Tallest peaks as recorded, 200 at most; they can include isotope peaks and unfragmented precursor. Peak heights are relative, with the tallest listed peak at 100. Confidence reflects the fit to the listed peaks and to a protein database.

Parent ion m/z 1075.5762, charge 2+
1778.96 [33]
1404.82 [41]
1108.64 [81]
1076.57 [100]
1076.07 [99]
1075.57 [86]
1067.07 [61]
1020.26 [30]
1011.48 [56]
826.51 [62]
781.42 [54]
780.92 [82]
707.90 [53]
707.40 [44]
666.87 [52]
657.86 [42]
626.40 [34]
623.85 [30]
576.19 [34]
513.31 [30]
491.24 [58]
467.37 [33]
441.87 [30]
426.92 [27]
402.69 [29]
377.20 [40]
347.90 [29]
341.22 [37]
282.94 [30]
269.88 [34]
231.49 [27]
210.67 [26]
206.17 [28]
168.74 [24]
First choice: RKVEILSPANHSVEVNTEK - 90%
Modifications: none
Monoisotopic mass: 2149.1491 Da
Error: -5.2 ppm
Intensity explained: 45%
Bond coverage: 8 of 18
Species: Flavobacterium johnsoniae
Precursor neutral mass: 2149.138 Da
Fragment matches:
  780.92 b14++
  1108.64 b10+
  826.51 b7+
  1067.07 p-NH3++
  491.24 y4+
  781.42 b14++ M+1
  707.90 b13-NH3++
  666.87 b12++
  707.40 b13-H2O++
  657.86 b12-H2O++
  377.20 y3+
  626.40 b5+
  513.31 b4+

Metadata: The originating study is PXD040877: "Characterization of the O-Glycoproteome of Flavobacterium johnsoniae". In terms of species, the sample is from Flavobacterium johnsoniae UW101. Recorded for this sample: strain: UW101; material: soluble fraction; extract: SDS-PAGE gel bands, trypsin digest. Digested with trypsin. Instrument | Orbitrap Fusion Lumos.